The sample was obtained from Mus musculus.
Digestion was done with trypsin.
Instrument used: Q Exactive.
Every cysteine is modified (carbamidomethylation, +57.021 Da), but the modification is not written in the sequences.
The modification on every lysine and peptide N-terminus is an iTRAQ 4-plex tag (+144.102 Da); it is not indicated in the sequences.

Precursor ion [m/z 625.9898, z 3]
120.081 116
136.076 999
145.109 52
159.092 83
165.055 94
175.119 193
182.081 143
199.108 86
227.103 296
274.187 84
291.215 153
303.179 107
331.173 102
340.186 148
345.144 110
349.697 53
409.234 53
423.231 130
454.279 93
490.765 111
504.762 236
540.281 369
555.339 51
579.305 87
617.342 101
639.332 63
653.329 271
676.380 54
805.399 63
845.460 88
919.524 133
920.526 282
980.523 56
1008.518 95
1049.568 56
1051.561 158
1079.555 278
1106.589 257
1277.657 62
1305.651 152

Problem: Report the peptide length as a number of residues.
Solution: Number of residues: 13.

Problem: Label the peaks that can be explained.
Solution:
- Y immonium, 136.076
- b_7^2+, 540.281
- int. PE, 227.103
- b_7, 1079.555
- b_9^2+, 653.329
- b_6^2+, 504.762
- a_7, 1051.561
- b_9, 1305.651
- int. PEL, 340.186
- y_1, 182.081
- b_5^2+, 423.231
- F immonium, 120.081
- y_2, 345.144
- b_6, 1008.518
- b_5, 845.460
- int. PE-28, 199.108
- a_9, 1277.657
- a_6, 980.523
- b_4^2+, 349.697
- cleaved tag, 145.109

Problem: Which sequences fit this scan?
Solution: RHPYFYAPELLYY
Estimated confidence: firm

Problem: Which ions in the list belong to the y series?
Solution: y1 and y2.

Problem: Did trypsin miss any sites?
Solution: The count is 1, after R1.

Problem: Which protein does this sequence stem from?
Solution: Albumin (Alb, P07724), residues 169 to 181 (not unique: other genes encoding it, 1).

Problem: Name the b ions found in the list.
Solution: b4, b5, b6, b7 and b9.